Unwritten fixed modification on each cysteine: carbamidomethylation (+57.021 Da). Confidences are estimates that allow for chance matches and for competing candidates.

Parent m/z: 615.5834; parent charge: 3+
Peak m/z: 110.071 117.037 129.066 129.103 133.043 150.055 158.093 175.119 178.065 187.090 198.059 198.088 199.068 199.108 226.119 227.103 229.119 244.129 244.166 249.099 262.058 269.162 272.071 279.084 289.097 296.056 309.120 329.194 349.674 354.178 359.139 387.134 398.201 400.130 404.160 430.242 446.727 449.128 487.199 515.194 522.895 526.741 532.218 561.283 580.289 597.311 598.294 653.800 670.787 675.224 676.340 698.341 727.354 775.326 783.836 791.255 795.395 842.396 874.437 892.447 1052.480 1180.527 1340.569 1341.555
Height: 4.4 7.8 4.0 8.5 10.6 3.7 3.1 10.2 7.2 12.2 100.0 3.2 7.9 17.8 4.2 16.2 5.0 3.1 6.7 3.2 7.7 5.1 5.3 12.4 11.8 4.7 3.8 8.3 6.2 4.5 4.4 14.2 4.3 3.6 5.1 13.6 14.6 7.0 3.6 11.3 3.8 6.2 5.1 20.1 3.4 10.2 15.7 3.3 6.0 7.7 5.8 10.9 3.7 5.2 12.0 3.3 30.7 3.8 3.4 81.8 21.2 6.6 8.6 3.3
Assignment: MM[+15.9949]PECQCPPHMTGPR, favoured, 75%; M[+15.9949]MPECQCPPHMTGPR, outside chance, 25%
Source protein: Prolow-density lipoprotein receptor-related protein 1 (LRP1, Q07954) | Residues: 4393-4407
Ions assigned, assuming the first: 110.071 = imm H; 133.043 = imm C(cam); 158.093 = y1-NH3; 175.119 = y1; 199.108 = int PE-CO; 227.103 = int PE; 279.084 = b2; 289.097 = int CQ; 329.194 = y3; 349.674 = y6^2; 387.134 = int PEC; 398.201 = y7^2; 430.242 = y4; 446.727 = y8^2; 449.128 = int CQC; 515.194 = int PECQ; 522.895 = y13^3; 526.741 = y9^2; 561.283 = y5; 670.787 = y11^2; 675.224 = int PECQC; 698.341 = y6; 775.326 = y13-NH3^2; 783.836 = y13^2; 795.395 = y7; 874.437 = y8-H2O; 892.447 = y8; 1052.480 = y9; 1180.527 = y10; 1340.569 = y11

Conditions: The sample analysed here came from Homo sapiens. Sample conditions: clinical group: histologically normal; time: adult; material: gallbladder; extract: basic reversed-phase peptide fractionation; method: basic reversed-phase fractionation, LTQ Orbitrap Elite; fraction: 05. Digested with trypsin. Fragmentation: HCD.